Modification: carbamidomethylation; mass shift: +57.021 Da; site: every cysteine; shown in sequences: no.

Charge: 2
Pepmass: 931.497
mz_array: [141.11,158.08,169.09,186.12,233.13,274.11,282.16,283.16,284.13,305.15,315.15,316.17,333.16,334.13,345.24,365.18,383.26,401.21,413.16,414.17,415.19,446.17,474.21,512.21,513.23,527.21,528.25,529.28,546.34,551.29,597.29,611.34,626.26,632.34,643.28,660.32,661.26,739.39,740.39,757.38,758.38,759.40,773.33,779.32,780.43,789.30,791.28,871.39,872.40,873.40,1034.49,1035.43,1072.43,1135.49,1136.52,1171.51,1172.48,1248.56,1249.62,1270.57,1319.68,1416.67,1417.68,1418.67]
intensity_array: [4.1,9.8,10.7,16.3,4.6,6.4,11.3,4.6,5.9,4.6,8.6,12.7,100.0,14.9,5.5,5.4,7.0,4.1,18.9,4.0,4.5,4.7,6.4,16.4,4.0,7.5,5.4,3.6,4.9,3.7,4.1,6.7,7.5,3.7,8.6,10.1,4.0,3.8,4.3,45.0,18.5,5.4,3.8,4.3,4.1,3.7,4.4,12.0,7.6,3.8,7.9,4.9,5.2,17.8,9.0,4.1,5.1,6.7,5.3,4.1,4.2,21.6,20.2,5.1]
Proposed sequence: NAFLPAITYNPWEVVK (confidence 0.99)
Theoretical neutral mass: 1860.9774 Da
Share of listed intensity explained: 65%
Bonds covered: 12 of 15
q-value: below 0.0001
Order not shown by the fragments: N1-A2, V14-K16
Identified fragments:
- 158.08: a2
- 169.09: b2-NH3
- 186.12: b2
- 305.15: a3
- 315.15: b3-H2O
- 316.17: b3-NH3
- 333.16: b3
- 345.24: y3
- 446.17: b4
- 474.21: y4
- 597.29: b6-NH3
- 643.28: y5-NH3
- 660.32: y5
- 661.26: y5 M+1
- 739.39: y6-H2O
- 740.39: y6-NH3
- 757.38: y6
- 758.38: y6 M+1
- 871.39: y7
- 872.40: y7 M+1
- 1034.49: y8
- 1035.43: y8 M+1
- 1135.49: y9
- 1136.52: y9 M+1
- 1248.56: y10
- 1249.62: y10 M+1
- 1319.68: y11
- 1416.67: y12
- 1417.68: y12 M+1

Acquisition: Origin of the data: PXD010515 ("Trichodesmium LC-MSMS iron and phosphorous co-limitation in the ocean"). Source organism: Trichodesmium erythraeum IMS101. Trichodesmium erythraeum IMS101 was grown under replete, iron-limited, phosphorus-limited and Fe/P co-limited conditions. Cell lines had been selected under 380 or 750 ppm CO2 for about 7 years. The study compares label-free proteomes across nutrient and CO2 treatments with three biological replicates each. The sample: strain: IMS101. Digestion enzyme: trypsin. For these measurements the instrument was Orbitrap Fusion. Fragment masses are of low resolution, good to about 0.5 m/z.